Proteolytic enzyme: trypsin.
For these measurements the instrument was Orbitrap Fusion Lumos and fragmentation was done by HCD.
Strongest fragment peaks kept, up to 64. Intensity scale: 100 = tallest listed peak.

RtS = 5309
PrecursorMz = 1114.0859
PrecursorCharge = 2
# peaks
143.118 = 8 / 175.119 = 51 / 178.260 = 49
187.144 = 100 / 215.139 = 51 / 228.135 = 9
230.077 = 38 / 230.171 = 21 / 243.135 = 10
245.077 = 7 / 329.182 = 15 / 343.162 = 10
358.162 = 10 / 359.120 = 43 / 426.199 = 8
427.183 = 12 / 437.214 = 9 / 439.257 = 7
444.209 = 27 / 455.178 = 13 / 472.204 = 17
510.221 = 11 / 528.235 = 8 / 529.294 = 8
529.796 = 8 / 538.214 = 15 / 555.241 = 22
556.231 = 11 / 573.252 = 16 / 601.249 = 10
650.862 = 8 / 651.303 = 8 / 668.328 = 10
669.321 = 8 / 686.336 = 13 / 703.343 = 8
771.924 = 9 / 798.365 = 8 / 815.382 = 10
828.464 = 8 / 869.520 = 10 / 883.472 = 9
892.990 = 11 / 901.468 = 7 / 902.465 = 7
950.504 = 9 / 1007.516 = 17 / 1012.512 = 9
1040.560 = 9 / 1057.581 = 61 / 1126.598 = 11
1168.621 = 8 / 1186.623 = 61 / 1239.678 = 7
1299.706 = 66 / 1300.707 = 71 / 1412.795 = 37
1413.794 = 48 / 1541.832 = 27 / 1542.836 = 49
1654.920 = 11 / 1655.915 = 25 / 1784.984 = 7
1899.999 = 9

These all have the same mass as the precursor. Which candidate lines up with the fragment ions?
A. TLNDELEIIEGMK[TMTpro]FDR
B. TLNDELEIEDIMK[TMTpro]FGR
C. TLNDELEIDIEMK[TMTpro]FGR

A fits best. Matched b and y ions per candidate: 15 for A, 11 for B and 11 for C.

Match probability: 0.99
Fragment matches: y(1)+ (175.119), y(3)+ (437.214), y(4)+ (869.520), y(6)+ (1057.581), y(7)+ (1186.623), y(8)+ (1299.706), y(9)+ (1412.795), y(10)+ (1541.832), y(11)+ (1654.920), b(2)+ (215.139), b(3)+ (329.182), b(4)+ (444.209), b(5)+ (573.252), b(6)+ (686.336), b(7)+ (815.382), y(6)-NH3+ (1040.560), y(7)-H2O+ (1168.621), y(12)-H2O++ (883.472), b(4)-H2O+ (426.199), b(4)-NH3+ (427.183), b(5)-H2O+ (555.241), b(5)-NH3+ (556.231), b(6)-H2O+ (668.328), a(2)+ (187.144), int. LN (228.135), int. ND (230.077), int. EL (243.135), int. DE (245.077), int. LND (343.162), int. DEL (358.162), int. NDE (359.120), int. LNDE (472.204), y(8)+ 13C (1300.707), y(9)+ 13C (1413.794), y(10)+ 13C (1542.836)